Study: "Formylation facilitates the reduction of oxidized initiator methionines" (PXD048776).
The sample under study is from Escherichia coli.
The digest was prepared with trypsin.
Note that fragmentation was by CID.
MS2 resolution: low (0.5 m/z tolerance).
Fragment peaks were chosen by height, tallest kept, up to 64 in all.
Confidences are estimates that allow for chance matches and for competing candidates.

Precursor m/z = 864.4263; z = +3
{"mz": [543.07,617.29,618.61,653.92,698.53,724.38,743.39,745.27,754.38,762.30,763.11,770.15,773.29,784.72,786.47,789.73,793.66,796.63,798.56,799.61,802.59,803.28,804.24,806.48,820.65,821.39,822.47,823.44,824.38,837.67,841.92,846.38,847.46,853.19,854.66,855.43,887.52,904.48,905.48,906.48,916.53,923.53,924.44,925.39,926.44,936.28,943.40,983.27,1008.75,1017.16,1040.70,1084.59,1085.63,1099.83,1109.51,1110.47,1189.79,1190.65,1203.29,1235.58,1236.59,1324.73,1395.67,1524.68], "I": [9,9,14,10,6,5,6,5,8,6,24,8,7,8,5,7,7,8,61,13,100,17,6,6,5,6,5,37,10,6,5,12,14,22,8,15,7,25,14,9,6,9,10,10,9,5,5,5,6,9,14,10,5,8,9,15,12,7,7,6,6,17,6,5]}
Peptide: DAPDLDLFHPAEVSPDEAIELAAR
Reliability: 80%
Also possible: other (20%)
Precursor neutral mass: 2590.257 Da
Annotated peaks:
y10++	543.07
y7	743.39
b14++	754.38
y21+++	770.15
y15++	784.72
b15++	803.28
y16++	853.19
y8-NH3	855.43
b8	887.52
y18++	983.27
b19++	1017.16
y19++	1040.70
y10	1084.59
y10 isotope	1085.63
y22++	1203.29